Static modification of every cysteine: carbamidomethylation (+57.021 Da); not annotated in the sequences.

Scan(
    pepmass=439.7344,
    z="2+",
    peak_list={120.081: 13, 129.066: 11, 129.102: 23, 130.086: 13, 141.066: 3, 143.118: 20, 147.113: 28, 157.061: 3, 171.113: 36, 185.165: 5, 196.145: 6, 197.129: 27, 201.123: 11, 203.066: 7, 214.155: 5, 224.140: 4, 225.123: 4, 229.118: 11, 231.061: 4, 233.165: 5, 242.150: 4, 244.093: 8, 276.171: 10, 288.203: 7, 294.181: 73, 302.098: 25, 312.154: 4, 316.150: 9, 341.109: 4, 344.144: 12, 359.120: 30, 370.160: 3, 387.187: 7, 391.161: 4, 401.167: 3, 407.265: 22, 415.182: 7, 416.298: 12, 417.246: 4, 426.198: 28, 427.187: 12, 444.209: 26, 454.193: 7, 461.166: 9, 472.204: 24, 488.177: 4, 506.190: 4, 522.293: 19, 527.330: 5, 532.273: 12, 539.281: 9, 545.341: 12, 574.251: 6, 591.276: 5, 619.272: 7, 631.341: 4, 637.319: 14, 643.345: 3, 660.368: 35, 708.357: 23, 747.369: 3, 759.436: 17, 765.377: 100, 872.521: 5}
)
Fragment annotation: 147.113 = y1 +K, 294.181 = y2 +F, 407.265 = y3 +L, 522.293 = y4 +D, 637.319 = y5 +D, 708.357 = y6 +A, 765.377 = y7 +G, 171.113 = b2 +LG, 242.150 = b3 +A, 472.204 = b5 +DD, 129.102 = y1-H2O, 130.086 = y1-NH3, 276.171 = y2-H2O, 747.369 = y7-H2O, 224.140 = b3-H2O, 454.193 = b5-H2O, 143.118 = a2, 214.155 = a3, 444.209 = a5, 129.066 = internal-GA, 201.123 = internal-DL-CO, 203.066 = internal-DD-CO, 229.118 = internal-DL, 231.061 = internal-DD, 244.093 = internal-GAD, 302.098 = internal-ADD, 344.144 = internal-DDL, 359.120 = internal-GADD, 415.182 = internal-ADDL, 120.081 = immonium F
Proposed peptides:
1. LGADDLFK | 0.99
PTMs: none; Calculated mass: 877.4545 Da; Order taken from the database: none

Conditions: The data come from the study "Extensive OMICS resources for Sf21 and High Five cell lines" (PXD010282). The study covers Spodoptera frugiperda and Trichoplusia ni. Experimental condition: strain: Sf21; material: cells; extract: tryptic peptides, high pH reversed-phase prefractionated; method: MaxQuant Andromeda peak list, HCD FTMS. Proteolysis was carried out with trypsin. Fragment m/z values are singly charged equivalents where a charge could be assigned, and as recorded otherwise.